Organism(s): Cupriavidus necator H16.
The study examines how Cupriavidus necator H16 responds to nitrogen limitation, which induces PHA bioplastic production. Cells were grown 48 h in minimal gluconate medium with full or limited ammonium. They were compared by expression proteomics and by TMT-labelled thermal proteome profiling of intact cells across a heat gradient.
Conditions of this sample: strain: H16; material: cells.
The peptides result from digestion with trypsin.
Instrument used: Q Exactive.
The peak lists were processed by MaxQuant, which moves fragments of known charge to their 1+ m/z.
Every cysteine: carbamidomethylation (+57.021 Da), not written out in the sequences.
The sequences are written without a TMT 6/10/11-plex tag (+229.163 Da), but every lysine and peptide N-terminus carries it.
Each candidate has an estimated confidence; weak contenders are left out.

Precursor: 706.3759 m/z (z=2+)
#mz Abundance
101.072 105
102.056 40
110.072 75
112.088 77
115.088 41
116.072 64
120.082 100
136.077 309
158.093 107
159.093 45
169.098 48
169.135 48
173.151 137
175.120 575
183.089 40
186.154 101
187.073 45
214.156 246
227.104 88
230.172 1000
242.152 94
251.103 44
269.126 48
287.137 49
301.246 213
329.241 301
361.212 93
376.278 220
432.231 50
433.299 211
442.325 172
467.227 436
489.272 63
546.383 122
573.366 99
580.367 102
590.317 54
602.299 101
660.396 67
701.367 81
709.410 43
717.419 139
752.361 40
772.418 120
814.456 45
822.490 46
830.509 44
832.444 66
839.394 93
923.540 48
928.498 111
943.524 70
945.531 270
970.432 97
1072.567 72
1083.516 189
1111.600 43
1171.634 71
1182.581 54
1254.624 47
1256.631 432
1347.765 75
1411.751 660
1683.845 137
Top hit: VLMSGLDYER (secure, 99%)
Elemental formula: C59[13C]4H103N14[15N]O19S
Error: -0.5 ppm
Explained intensity: 56%
Bond coverage: 8 of 9
Peak labels: 102.06 (Imm-E), 112.09 (Imm-R-NH3), 136.08 (Imm-Y), 158.09 (y1-NH3), 175.12 (y1), 230.17 (cleaved tag), 287.14 (y2-NH3), 301.25 (a1), 329.24 (b1), 442.33 (b2), 467.23 (y3), 573.37 (b3), 660.40 (b4), 717.42 (b5), 752.36 (y6), 830.51 (b6), 839.39 (y7), 945.53 (b7), 970.43 (y8), 1083.52 (y9), 1411.75 (p)